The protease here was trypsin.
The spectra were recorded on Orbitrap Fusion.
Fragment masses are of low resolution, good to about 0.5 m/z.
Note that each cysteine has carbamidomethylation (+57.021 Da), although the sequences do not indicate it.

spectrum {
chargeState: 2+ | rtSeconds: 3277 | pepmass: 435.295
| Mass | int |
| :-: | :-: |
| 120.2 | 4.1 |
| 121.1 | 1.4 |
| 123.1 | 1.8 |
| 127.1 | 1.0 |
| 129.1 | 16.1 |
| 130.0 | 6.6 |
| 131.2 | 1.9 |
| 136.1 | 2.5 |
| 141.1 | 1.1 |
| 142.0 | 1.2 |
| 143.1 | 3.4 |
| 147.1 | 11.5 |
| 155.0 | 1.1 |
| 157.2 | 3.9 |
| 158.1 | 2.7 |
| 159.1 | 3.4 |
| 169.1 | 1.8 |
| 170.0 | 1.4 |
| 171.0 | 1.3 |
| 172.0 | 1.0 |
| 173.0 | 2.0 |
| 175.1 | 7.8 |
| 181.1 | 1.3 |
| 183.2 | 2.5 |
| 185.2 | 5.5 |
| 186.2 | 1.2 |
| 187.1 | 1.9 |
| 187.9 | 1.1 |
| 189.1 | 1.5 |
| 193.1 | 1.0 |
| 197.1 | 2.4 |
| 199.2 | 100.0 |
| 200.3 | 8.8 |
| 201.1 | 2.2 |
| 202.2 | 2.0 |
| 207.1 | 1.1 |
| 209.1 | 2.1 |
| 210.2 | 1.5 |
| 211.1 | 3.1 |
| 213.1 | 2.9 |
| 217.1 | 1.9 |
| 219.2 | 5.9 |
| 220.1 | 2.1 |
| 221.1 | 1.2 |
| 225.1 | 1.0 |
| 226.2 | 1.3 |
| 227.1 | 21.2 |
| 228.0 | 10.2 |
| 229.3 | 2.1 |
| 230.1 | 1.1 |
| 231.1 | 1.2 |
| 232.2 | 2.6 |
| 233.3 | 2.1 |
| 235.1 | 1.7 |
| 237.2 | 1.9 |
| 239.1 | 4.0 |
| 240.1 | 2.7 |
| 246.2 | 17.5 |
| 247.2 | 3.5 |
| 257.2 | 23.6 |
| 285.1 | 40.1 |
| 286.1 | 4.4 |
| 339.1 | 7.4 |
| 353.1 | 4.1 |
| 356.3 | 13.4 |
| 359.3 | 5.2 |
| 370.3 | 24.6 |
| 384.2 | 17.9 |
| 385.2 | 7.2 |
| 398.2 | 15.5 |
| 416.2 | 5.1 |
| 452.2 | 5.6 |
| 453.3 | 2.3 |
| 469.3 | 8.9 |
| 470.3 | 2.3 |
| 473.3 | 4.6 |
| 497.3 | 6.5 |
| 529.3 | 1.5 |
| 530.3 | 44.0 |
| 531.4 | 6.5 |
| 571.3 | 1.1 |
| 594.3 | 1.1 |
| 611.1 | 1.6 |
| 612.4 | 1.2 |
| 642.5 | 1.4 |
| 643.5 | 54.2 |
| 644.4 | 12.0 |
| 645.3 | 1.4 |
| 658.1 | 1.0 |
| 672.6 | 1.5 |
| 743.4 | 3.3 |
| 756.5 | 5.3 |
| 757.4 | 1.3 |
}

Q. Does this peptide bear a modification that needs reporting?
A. Negative.

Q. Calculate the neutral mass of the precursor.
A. The expression (m/z − 1.00728) × 2 evaluates to 868.575 Da.

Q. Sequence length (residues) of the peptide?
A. It contains 9 residues.

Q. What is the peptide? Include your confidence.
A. LIIGGGLVK
How sure: 0.99

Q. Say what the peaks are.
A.
147.1  y1
246.2  y2
359.3  y3
473.3  y5
530.3  y6
643.5  y7
756.5  y8
227.1  b2
129.1  y1-18
398.2  y4-18
209.1  b2-18
199.2  a2
531.4  y6 isotope
644.4  y7 isotope
757.4  y8 isotope

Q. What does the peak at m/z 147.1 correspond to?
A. The ion at m/z 147.1 is y1, corresponding to the last residue (K), charge 1+.

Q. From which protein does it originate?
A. Acyl-CoA dehydrogenase (MSMEG_2205, A0QUH1), residues 383 to 391; number of other genes with the same peptide: 1.

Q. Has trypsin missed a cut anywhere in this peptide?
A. There are none.

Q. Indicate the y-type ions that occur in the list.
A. y1, y2, y3, y5, y6, y7 and y8.